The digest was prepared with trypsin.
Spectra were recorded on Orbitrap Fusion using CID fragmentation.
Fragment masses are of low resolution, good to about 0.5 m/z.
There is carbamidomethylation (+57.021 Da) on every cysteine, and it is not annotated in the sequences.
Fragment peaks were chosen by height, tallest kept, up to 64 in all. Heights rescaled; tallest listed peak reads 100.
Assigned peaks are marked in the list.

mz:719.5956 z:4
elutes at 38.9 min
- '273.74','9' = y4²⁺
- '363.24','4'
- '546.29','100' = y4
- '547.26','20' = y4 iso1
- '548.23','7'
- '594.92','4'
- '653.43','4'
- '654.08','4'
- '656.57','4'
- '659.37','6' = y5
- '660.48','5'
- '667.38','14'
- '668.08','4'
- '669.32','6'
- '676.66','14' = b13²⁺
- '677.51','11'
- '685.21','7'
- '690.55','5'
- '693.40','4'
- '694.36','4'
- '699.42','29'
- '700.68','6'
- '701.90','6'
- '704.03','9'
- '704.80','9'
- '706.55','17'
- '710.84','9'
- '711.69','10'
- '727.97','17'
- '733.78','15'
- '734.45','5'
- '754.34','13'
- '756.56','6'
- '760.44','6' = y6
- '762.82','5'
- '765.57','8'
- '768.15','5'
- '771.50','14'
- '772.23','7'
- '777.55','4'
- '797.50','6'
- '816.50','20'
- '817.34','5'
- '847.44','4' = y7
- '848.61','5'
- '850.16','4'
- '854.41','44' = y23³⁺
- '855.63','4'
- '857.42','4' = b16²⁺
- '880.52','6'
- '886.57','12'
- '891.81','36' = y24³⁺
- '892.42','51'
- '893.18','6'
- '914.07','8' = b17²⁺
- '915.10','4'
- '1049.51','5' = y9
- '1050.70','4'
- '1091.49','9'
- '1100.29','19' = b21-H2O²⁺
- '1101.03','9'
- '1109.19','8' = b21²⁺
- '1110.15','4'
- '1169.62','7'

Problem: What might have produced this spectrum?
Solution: TTLNGEGLQHEDGHSHIMASTIPNCR
ID confidence: 98%

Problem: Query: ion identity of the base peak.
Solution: Identity of m/z 546.29: y4 - the last 4 residues (PNCR), charge 1+.